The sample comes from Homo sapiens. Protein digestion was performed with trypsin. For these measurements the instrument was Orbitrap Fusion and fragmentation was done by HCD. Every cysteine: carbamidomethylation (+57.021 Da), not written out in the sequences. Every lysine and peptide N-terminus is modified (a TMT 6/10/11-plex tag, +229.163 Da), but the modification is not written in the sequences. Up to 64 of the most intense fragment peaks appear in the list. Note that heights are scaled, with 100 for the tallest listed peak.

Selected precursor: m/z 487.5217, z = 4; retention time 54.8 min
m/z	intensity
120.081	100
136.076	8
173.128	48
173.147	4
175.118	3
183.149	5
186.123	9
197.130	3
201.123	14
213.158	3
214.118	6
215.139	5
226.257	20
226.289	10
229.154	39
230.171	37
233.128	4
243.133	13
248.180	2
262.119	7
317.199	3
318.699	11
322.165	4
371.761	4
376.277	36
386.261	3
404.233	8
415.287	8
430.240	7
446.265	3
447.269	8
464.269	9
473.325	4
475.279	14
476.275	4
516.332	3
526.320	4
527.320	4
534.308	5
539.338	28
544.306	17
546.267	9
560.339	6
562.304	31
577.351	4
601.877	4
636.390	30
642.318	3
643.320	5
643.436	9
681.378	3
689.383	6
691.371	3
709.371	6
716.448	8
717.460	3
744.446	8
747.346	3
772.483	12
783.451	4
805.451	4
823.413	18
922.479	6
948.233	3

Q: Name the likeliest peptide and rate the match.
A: SSASFNVIEFPYK
Confidence: very high

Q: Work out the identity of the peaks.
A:
- immonium F, 120.081
- whole tag, 230.171
- y1, 376.277
- b4, 562.304
- y3, 636.390
- y2, 539.338
- b6, 823.413
- internal IE, 243.133
- y3++, 318.699
- internal NV-CO, 186.123
- b2, 404.233
- immonium Y, 136.076
- a3, 447.269
- internal FN, 262.119
- internal NV, 214.118
- b7, 922.479
- b5, 709.371
- a4, 534.308
- internal IE-CO, 215.139
- y4, 783.451
- a5, 681.378
- internal VI, 213.158
- b1, 317.199

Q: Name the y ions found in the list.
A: y1, y2, y3 and y4.

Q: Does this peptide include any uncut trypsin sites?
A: None were missed.

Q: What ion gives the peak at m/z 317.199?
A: Assignment for m/z 317.199: b1, i.e. the first residue (S), charge 1+.

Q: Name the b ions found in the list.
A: b1, b2, b4, b5, b6 and b7.